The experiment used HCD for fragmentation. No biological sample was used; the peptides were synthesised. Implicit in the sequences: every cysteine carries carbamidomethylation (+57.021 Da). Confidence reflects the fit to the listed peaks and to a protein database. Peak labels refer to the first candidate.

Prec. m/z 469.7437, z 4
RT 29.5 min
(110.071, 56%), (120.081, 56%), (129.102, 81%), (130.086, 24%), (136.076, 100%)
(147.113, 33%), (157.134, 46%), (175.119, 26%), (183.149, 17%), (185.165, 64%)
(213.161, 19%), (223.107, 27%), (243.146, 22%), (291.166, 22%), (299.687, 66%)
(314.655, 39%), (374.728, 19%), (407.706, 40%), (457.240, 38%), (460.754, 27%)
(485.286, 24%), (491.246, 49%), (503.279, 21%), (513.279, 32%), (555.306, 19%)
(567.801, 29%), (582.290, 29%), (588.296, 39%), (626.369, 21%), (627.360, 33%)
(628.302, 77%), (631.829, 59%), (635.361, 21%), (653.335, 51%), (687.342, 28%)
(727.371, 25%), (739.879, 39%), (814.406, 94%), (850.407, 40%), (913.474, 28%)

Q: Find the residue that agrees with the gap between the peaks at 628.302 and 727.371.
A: The gap is 99.069, which matches valine (V), residue mass 99.068.

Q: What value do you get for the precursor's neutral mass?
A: 1874.946 Da; that is (m/z − 1.00728) times 4.

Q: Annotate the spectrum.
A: 147.113 -> y1 | 291.166 -> y3 | 491.246 -> y5 | 628.302 -> y6 | 314.655 -> y6^2 | 727.371 -> y7 | 814.406 -> y8 | 407.706 -> y8^2 | 913.474 -> y9 | 457.240 -> y9^2 | 582.290 -> y11^2 | 588.296 -> y17^3 | 513.279 -> b5 | 626.369 -> b6 | 129.102 -> y1-H2O | 130.086 -> y1-NH3 | 485.286 -> a5 | 110.071 -> imm(H) | 136.076 -> imm(Y)

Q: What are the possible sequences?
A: LGDRALSSYVSVHAESGK (0.99)

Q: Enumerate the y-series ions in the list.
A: y1, y3, y5, y6, y7, y8, y9, y11 and y17.

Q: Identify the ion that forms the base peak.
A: The peak at m/z 136.076 is assigned to imm(Y), which represents the immonium ion of tyrosine.

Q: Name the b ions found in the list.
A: b5 and b6.

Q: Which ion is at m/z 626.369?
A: The m/z 626.369 peak is b6, meaning the first 6 residues (LGDRAL), charge 1+.